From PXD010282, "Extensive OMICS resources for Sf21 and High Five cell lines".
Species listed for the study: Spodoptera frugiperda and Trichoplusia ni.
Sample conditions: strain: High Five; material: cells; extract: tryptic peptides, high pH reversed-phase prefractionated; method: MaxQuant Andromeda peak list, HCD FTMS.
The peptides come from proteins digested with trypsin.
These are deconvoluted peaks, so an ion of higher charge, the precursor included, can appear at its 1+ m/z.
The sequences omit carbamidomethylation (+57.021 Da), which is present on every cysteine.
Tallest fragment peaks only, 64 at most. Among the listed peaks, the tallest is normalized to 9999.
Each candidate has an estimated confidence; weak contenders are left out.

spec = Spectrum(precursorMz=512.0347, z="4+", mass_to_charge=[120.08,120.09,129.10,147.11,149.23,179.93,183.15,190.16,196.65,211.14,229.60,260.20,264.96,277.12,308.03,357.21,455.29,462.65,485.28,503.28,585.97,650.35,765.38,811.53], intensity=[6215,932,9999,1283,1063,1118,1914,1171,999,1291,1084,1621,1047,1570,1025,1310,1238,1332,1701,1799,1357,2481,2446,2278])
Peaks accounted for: 147.11 -> y1 | 260.20 -> y2 | 503.28 -> y4 | 650.35 -> y5 | 765.38 -> y6 | 357.21 -> b3 | 129.10 -> y1-H2O | 485.28 -> y4-H2O | 120.08 -> imm F
Peptide matches: {"IKDLETLKPLEDFENLK": 0.90}
PTMs: none | Calculated monoisotopic mass: 2044.1092 Da | Error: +0.2 ppm | Matched intensity: 60% | Cleavages seen: 6 of 16 | Neutral mass: 2044.110 Da | Order taken from the database: I1-D3, L4-E11, E14-N15